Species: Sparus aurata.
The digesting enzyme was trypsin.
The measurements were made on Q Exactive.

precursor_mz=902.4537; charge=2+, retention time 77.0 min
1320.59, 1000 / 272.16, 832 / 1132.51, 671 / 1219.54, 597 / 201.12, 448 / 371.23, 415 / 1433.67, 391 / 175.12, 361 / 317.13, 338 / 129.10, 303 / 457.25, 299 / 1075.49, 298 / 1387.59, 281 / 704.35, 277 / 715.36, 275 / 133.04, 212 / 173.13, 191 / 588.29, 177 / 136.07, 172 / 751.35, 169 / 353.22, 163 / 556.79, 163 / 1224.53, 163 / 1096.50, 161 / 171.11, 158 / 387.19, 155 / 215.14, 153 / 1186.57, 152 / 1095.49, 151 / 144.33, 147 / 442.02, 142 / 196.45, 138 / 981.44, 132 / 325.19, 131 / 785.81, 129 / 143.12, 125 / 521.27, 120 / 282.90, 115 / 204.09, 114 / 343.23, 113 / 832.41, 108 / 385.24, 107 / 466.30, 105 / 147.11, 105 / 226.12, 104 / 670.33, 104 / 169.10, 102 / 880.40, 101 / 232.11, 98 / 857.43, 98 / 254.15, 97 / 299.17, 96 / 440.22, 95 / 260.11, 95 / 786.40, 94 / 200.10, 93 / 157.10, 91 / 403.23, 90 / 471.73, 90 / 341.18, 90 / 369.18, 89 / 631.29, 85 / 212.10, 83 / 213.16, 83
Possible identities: {"SIAVLTSGGDAQGMNGAVR": "near certain, 99%"}
Monoisotopic mass: 1802.8945 Da; Explained intensity: 53%; Cleavages seen: 10 of 18; Source protein: ATP-dependent 6-phosphofructokinase (PFKP, A0A671Z1C6); Location: 25-43; Precursor neutral mass: 1802.893 Da; Order not shown by the fragments: S1-I2, G9-A11, G13-V18
Interpreted peaks: 1320.59 (y14), 272.16 (b3), 1132.51 (y12), 1219.54 (y13), 201.12 (b2), 371.23 (b4), 1433.67 (y15), 175.12 (y1), 1075.49 (y11), 704.35 (y7), 173.13 (a2), 353.22 (b4-H2O), 171.11 (int AV), 215.14 (int LT), 143.12 (int AV-CO), 343.23 (a4), 832.41 (y8), 385.24 (int AVLT), 466.30 (b5-H2O), 254.15 (b3-H2O), 200.10 (int AQ), 213.16 (int VL)
Likely also present: GVC(cam)VYENTEYMPNAR, 2+, precursor 901.90. Ions: 157.10 (b2), 317.13 (b3), 457.25 (y4), 588.29 (y5), 751.35 (y6), 880.40 (y7), 981.44 (y8), 1095.49 (y9), 1224.53 (y10), 1387.59 (y11)